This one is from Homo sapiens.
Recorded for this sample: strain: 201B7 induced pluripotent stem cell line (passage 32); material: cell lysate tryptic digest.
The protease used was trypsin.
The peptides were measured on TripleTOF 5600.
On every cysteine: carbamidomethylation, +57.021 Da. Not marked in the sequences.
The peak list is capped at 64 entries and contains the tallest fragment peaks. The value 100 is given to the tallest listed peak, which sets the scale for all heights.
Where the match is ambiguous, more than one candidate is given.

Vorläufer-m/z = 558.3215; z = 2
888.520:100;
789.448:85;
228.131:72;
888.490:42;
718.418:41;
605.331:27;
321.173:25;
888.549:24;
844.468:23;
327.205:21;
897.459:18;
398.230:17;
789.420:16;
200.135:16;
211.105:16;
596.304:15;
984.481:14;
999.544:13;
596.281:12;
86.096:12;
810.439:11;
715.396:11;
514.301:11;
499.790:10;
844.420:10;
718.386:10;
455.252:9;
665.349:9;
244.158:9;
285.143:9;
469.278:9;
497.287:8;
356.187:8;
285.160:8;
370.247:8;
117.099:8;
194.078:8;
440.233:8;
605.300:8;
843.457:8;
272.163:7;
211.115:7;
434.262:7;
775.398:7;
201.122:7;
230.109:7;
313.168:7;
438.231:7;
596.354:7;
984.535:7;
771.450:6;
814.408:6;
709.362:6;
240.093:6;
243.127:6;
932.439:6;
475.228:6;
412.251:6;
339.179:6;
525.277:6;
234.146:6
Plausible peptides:
#1 VQVALGNISSK [0.99]
Modifications: none
Theoretical neutral mass: 1114.6346 Da
Share of listed intensity explained: 48%
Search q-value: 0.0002
Measured neutral mass: 1114.628 Da
Stretches of unproven order: V1-Q2, G6-N7, S10-K11
Matched peaks: 86.10 -> immonium L/I; 211.11 -> b2-NH3; 228.13 -> b2; 234.15 -> y2; 321.17 -> y3; 327.21 -> b3; 434.26 -> y4; 499.79 -> y10-H2O++; 605.33 -> y6; 718.42 -> y7; 771.45 -> y8-H2O; 789.45 -> y8; 888.52 -> y9; 999.54 -> y10-NH3